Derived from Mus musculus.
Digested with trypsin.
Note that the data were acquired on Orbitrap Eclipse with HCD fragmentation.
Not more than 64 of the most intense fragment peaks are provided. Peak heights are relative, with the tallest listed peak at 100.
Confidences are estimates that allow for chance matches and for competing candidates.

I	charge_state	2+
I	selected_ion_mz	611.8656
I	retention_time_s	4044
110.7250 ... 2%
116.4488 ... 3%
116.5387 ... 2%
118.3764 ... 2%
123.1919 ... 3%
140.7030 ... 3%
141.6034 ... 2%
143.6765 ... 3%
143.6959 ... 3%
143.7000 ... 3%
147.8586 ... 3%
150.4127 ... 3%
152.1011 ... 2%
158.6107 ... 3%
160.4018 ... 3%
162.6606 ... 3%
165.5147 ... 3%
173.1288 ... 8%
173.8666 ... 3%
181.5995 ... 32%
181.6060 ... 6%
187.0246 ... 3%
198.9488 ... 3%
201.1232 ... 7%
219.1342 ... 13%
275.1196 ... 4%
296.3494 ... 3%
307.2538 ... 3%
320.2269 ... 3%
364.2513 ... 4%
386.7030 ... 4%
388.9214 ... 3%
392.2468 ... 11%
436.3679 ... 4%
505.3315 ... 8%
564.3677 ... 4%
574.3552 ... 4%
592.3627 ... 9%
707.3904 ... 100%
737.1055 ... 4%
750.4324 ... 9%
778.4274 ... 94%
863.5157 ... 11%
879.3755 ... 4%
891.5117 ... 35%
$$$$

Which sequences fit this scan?
(tmtpro)-SLSDALISL, 99%

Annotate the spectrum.
707.3904 (b4+); 778.4274 (b5+); 891.5117 (b6+); 219.1342 (y2+); 863.5157 (a6+); 392.2468 (b1+); 750.4324 (a5+); 592.3627 (b3+); 505.3315 (b2+); 201.1232 (y2-H2O+); 574.3552 (b3-H2O+); 364.2513 (a1+); 564.3677 (a3+)

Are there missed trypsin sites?
None present.

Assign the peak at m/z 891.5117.
m/z 891.5117 = b6+; the first 6 residues (SLSDAL), charge 1+.

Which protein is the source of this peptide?
Nck-associated protein 1 (Nckap1, P28660), residues 202 to 210.

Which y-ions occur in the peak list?
y2.